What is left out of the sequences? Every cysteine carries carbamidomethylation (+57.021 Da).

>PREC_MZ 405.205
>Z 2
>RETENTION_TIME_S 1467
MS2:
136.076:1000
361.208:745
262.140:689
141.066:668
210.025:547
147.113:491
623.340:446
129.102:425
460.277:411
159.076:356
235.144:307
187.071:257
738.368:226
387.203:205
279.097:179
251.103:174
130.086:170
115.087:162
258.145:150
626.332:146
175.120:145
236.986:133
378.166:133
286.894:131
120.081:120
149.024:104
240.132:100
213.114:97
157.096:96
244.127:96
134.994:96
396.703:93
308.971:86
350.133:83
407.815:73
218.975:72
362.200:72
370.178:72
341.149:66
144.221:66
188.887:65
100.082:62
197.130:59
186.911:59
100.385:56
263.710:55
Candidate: ADYVVDK (99%)
PTMs: none; Formula: C36H56N8O13; Theoretical neutral mass: 808.3967 Da; Backbone bonds with an ion: 6 of 6; Neutral mass: 808.395 Da; Termini: one end was not made by the enzyme; Order taken from the database: none
What each peak is: y1-18 129.102, y1-17 130.086, immonium Y 136.076, y1 147.113, a2 159.076, b2 187.071, y2-18 244.127, internal DY-28 251.103, y2 262.140, internal DY 279.097, b3 350.133, y3 361.208, internal DYV 378.166, y4 460.277, y5 623.340, y6 738.368

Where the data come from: The protein sample was treated with trypsin for digestion.